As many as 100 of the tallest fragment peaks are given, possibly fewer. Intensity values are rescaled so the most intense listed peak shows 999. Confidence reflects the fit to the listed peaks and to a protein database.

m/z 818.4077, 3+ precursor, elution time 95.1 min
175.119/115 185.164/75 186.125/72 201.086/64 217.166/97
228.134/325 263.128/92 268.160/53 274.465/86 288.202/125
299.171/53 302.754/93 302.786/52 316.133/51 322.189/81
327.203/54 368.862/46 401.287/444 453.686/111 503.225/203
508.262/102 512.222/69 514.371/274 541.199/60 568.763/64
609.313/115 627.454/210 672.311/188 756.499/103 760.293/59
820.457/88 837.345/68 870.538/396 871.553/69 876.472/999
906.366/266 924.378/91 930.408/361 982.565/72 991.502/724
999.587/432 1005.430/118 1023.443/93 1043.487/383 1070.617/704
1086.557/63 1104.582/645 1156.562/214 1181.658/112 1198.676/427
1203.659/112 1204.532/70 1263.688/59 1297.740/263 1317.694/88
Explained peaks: 175.119 is y1; 322.189 is y2; 508.262 is y3; 609.313 is y4; 876.472 is y7; 991.502 is y8; 1104.582 is y9; 1203.659 is y10; 1317.694 is y11; 837.345 is b8; 924.378 is b9; 1023.443 is b10; 906.366 is b9-18; 1005.430 is b10-18; 316.133 is int(PM(ox)A); 327.203 is int(VLN)
Best hit: SPM(ox)ASFAESVLNVIDGPITWFR
Probability: 0.99
Chemical formula: C112H169N27O33S; Monoisotopic mass: 2452.2097 Da; Error: -3.4 ppm; Intensity explained: 36%; Neutral mass: 2452.201 Da; Order not shown by the fragments: S1-E8, G16-I18

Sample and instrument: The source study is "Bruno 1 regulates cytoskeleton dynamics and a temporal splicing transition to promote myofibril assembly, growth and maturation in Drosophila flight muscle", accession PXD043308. Material from Drosophila melanogaster was analysed. Recorded for this sample: material: flight muscle. enzyme=trypsin. Setup: Q Exactive HF, HCD.